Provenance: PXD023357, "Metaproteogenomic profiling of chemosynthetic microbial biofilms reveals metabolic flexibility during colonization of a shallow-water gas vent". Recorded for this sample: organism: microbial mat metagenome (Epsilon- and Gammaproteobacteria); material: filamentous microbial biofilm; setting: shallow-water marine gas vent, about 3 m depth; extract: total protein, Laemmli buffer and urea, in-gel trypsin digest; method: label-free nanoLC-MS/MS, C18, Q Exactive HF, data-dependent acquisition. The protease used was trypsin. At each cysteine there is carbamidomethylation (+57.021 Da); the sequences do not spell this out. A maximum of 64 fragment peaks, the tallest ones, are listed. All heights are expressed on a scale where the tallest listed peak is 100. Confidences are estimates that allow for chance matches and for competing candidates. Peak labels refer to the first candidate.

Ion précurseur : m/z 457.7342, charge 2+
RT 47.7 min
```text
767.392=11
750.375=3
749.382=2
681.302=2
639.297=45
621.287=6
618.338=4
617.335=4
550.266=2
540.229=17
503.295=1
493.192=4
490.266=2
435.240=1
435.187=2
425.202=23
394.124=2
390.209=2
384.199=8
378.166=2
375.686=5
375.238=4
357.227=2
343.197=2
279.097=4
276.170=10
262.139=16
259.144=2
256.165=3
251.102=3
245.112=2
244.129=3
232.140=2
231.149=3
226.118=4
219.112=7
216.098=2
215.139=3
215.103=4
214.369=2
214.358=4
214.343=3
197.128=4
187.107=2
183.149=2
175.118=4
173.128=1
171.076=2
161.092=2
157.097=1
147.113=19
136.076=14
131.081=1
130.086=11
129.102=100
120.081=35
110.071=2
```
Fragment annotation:
  120.081 imm F
  129.102 y1-H2O
  130.086 y1-NH3
  136.076 imm Y
  147.113 y1
  187.107 internal-DV-CO
  215.103 internal-DV
  244.129 y2-H2O
  245.112 y2-NH3
  251.102 internal-YD-CO
  259.144 b2-NH3
  262.139 y2
  276.170 b2
  279.097 internal-YD
  343.197 internal-KDV
  375.686 y6-NH3 2+
  378.166 internal-DVY
  384.199 y6 2+
  425.202 y3
  490.266 b4
  493.192 internal-DVYD
  621.287 y5-H2O
  639.297 y5
  749.382 y6-H2O
  767.392 y6
ID: FKDVYDK
Assignment confidence: 0.65
Competing matches: KFDVYDK (prob. 0.05)
The peaks leave doubt about the order of one residue pair.
Observed mass: 913.454 Da